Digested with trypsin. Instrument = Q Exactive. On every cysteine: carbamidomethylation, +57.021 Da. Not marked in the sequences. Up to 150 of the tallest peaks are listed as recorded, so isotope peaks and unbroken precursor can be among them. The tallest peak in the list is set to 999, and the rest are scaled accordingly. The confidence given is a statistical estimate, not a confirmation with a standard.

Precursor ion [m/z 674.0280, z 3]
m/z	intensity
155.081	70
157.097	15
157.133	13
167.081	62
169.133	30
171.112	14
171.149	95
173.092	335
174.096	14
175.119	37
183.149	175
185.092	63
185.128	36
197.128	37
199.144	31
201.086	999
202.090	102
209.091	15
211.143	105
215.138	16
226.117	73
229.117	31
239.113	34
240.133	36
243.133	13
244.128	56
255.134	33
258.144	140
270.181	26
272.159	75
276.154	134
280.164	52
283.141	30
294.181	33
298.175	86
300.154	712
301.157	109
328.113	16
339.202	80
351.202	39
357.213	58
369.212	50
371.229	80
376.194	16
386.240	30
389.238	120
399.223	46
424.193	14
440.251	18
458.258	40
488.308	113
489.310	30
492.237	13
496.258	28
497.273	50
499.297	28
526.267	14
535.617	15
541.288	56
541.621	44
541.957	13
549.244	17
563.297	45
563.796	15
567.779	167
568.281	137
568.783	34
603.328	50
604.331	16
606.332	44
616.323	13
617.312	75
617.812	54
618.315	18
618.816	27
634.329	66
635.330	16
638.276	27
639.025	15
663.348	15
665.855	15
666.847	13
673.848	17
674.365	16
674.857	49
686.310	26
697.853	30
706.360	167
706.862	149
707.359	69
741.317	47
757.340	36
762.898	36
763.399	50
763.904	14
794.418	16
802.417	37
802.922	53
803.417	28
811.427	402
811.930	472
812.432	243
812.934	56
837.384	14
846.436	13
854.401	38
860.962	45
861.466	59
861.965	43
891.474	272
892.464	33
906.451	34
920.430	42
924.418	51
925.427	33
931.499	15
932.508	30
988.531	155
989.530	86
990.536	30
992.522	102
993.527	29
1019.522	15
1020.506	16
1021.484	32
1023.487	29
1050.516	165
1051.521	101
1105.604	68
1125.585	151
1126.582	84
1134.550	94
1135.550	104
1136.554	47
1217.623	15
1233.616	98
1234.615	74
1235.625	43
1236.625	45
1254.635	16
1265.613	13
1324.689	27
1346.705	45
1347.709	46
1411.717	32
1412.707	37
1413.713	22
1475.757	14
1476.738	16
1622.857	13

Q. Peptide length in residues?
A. It has 19 residues.

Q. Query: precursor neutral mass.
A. By the relation M = (m/z − 1.00728) × 3, M is 2019.062 Da.

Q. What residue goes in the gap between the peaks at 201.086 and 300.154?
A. For a gap of 99.068, the match is valine (V), with residue mass 99.068.

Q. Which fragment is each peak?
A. 276.154 -> y(2), 389.238 -> y(3), 488.308 -> y(4), 603.328 -> y(5), 931.499 -> y(8), 988.531 -> y(9), 1125.585 -> y(10), 563.297 -> y(10)++, 1324.689 -> y(12), 1411.717 -> y(13), 706.360 -> y(13)++, 762.898 -> y(14)++, 811.427 -> y(15)++, 860.962 -> y(16)++, 201.086 -> b(2), 300.154 -> b(3), 399.223 -> b(4), 258.144 -> y(2)-H2O, 371.229 -> y(3)-H2O, 1236.625 -> y(11)-NH3, 697.853 -> y(13)-NH3++, 802.417 -> y(15)-H2O++, 802.922 -> y(15)-NH3++, 173.092 -> a(2), 272.159 -> a(3), 169.133 -> int. VP-CO, 171.149 -> int. VV-CO, 183.149 -> int. PI-CO, 197.128 -> int. VP, 199.144 -> int. VV, 211.143 -> int. PI, 215.138 -> int. LE-CO, 229.117 -> int. EV, 243.133 -> int. LE, 280.164 -> int. PIS-H2O, 298.175 -> int. PIS, 369.212 -> int. PISA, 424.193 -> int. SAQH, 497.273 -> int. PISAQ, 634.329 -> int. PISAQH, 174.096 -> a(2) isotope, 202.090 -> b(2) isotope, 301.157 -> b(3) isotope, 489.310 -> y(4) isotope, 563.796 -> y(10)++ isotope, 604.331 -> y(5) isotope, 635.330 -> int. PISAQH isotope, 706.862 -> y(13)++ isotope, 707.359 -> y(13)++ 2nd isotope, 763.399 -> y(14)++ isotope, 763.904 -> y(14)++ 2nd isotope, 803.417 -> y(15)-NH3++ isotope, 811.930 -> y(15)++ isotope, 812.432 -> y(15)++ 2nd isotope, 812.934 -> y(15)++ 3rd isotope, 861.466 -> y(16)++ isotope, 861.965 -> y(16)++ 2nd isotope, 989.530 -> y(9) isotope, 990.536 -> y(9) 2nd isotope, 1126.582 -> y(10) isotope

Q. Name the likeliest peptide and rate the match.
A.
1. AEVVPISAQHGTNLDVLEK 0.99

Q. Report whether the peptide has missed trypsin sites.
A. Zero missed sites.

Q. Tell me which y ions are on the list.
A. y2, y3, y4, y5, y8, y9, y10, y12, y13, y14, y15 and y16.

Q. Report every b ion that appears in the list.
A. b2, b3 and b4.

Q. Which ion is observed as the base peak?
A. The ion observed at m/z 201.086 is b(2). It represents the first 2 residues (AE), charge 1+.